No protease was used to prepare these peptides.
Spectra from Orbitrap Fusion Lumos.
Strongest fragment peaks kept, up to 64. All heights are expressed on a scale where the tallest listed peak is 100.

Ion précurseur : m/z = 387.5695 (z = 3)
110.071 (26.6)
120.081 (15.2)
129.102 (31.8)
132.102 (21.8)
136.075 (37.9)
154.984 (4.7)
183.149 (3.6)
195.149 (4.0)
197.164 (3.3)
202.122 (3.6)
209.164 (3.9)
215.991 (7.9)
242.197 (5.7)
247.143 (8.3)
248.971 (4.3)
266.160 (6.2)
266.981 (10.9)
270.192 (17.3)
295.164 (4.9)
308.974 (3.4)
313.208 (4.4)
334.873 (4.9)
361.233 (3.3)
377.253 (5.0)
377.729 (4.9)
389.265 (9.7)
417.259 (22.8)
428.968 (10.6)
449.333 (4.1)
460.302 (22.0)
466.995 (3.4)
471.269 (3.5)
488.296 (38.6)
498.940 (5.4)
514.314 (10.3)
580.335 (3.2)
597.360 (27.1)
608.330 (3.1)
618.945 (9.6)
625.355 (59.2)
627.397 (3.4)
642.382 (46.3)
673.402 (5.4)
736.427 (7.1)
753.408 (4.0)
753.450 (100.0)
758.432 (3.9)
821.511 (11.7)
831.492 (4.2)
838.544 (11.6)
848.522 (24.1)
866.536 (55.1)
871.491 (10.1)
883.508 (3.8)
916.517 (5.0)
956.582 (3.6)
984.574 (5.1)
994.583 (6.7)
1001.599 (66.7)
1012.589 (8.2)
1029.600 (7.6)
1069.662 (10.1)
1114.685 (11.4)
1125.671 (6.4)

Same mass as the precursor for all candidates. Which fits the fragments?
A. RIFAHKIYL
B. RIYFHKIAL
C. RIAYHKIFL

Choice A, RIFAHKIYL. b and y ion matches: 10 for A, 4 for B and 3 for C.

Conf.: 99%
Annotation: 110.071 [imm. H]; 120.081 [imm. F]; 132.102 [y(1)]; 136.075 [imm. Y]; 242.197 [a(2)]; 266.160 [int. HK]; 270.192 [b(2)]; 295.164 [y(2)]; 389.265 [a(3)]; 417.259 [b(3)]; 460.302 [a(4)]; 471.269 [b(4)-NH3]; 488.296 [b(4)]; 597.360 [a(5)]; 608.330 [b(5)-NH3]; 625.355 [b(5)]; 673.402 [y(5)]; 736.427 [b(6)-NH3]; 753.450 [b(6)]; 838.544 [a(7)]; 848.522 [b(7)-H2O]; 866.536 [b(7)]; 1001.599 [a(8)]; 1029.600 [b(8)]